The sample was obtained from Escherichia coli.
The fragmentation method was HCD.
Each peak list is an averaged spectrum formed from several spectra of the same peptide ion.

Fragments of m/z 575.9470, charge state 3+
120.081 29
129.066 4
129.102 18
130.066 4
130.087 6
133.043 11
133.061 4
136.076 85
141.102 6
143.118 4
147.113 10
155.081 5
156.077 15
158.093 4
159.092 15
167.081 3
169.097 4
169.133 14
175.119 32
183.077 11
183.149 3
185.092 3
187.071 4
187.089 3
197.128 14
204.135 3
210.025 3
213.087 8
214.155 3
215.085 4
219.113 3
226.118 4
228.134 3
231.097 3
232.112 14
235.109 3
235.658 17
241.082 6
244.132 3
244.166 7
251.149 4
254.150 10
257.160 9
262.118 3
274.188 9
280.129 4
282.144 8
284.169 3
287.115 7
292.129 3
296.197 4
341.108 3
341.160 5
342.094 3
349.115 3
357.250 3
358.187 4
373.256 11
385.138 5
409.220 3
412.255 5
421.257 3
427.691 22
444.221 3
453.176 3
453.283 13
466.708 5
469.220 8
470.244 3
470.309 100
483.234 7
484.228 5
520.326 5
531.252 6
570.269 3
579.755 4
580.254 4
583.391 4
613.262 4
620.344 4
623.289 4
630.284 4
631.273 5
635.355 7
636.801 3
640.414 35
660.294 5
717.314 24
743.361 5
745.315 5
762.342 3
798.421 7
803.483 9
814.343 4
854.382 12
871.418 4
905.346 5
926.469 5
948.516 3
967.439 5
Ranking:
#1 EEDKFNC(cam)YGIPVVR, probability 0.99
Theoretical neutral mass: 1724.8192 Da | Explained intensity: 50% | Cleavages seen: 7 of 13 | Residues the ladder does not order: E1-C7
Fragment assignments:
120.081 → imm F
133.043 → imm C(cam)
136.076 → imm Y
158.093 → y1-NH3
169.133 → int. PV-CO
175.119 → y1
197.128 → int. PV
231.097 → a2
235.658 → y4 2+
241.082 → b2-H2O
244.132 → int. DK
257.160 → y2-NH3
262.118 → int. FN
274.188 → y2
296.197 → int. PVV
373.256 → y3
453.176 → b7-H2O 2+
453.283 → y4-NH3
470.309 → y4
570.269 → prec-NH3 3+
583.391 → y5
631.273 → b5-H2O
640.414 → y6
745.315 → b6-H2O
803.483 → y7
905.346 → b7-H2O